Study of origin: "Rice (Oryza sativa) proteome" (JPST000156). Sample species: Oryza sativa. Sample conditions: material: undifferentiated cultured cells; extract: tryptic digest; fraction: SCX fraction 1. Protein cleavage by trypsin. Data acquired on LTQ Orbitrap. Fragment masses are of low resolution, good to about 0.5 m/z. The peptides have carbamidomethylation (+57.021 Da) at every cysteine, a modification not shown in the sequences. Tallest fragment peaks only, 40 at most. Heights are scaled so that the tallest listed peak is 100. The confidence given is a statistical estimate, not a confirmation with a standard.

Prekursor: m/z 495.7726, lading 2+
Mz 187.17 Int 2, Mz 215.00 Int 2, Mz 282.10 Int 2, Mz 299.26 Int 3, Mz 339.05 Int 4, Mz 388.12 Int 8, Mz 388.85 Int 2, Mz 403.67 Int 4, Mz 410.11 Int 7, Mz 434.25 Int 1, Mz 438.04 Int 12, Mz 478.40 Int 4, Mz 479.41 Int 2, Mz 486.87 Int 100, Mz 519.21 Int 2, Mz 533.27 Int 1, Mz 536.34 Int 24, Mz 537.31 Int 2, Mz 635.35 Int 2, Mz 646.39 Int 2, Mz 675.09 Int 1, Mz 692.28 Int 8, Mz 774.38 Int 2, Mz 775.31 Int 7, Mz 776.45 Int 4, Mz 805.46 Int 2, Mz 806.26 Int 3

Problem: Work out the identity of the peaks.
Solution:
mz,ion
486.87,p-H2O²⁺
536.34,y5
692.28,y7
339.05,b4-NH3
299.26,b3
635.35,y6
537.31,y5+i

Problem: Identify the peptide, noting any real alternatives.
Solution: QGIGVGGFQK
Certainty: near certain
Other contenders: nothing close

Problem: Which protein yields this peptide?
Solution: Small ribosomal subunit protein eS19 (RPS19A, P40978), residues 71 to 80; it is shared, with other genes numbering 4.

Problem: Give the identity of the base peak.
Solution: m/z 486.87 is identified as p-H2O²⁺, representing the whole peptide after loss of water.